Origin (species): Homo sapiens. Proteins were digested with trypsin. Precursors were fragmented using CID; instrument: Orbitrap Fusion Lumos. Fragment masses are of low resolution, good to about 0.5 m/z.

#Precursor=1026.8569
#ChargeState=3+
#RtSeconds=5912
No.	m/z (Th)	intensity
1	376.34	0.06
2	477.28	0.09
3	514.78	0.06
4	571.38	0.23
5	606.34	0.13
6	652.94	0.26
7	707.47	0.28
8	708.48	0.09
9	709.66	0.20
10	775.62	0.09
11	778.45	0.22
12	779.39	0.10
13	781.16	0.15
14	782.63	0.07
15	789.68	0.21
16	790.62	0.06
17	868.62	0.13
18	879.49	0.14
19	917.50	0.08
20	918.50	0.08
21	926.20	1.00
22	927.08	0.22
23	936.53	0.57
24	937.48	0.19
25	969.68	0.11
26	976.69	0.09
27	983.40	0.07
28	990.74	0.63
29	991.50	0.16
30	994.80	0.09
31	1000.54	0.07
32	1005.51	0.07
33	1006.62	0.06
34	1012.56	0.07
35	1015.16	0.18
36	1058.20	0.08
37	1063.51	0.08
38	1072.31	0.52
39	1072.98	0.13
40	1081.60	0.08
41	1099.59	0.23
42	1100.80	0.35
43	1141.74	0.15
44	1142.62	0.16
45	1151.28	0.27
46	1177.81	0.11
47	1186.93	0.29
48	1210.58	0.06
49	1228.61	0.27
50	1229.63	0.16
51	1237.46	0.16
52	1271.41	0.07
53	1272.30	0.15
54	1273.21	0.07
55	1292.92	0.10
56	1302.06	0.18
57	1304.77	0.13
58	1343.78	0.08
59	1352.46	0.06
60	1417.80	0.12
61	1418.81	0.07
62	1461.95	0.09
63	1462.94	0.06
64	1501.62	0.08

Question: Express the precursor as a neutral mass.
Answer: Using (m/z − 1.00728) × 3, the mass is 3077.549 Da.

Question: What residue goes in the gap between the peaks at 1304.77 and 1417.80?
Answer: The step is 113.03; leucine or isoleucine (L/I) has residue mass 113.08 and matches it.

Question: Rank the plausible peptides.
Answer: [TMT6plex]-LRQWNTLYLC[Carbamidomethyl]GTDEYGTATETK[TMT6plex] [99%]

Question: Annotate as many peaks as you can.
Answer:
y1	376.34
y2	477.28
b6++	514.78
b7++	571.38
y3	606.34
b8++	652.94
y4	707.47
y4 13C	708.48
b9++	709.66
y5	778.45
y5 13C	779.39
b10++	789.68
b12++	868.62
y6	879.49
b13++	926.20
y7	936.53
y7 13C	937.48
y15++	969.68
b14++	990.74
a6	1000.54
b15-NH3++ or b15-H2O++	1063.51
b15++	1072.31
y8-H2O	1081.60
y8	1099.59
b16++	1100.80
b7	1141.74
b17++	1151.28
b18-H2O++	1177.81
b18++	1186.93
y9-H2O	1210.58
y9	1228.61
y9 13C	1229.63
b19++	1237.46
b20++	1302.06
b8	1304.77
b21++	1352.46
b9	1417.80
b9 13C	1418.81
y12	1501.62

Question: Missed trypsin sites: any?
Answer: Total missed: 1 (after R2).

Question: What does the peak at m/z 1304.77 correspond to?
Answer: m/z 1304.77 represents b8, namely the first 8 residues (LRQWNTLY), charge 1+.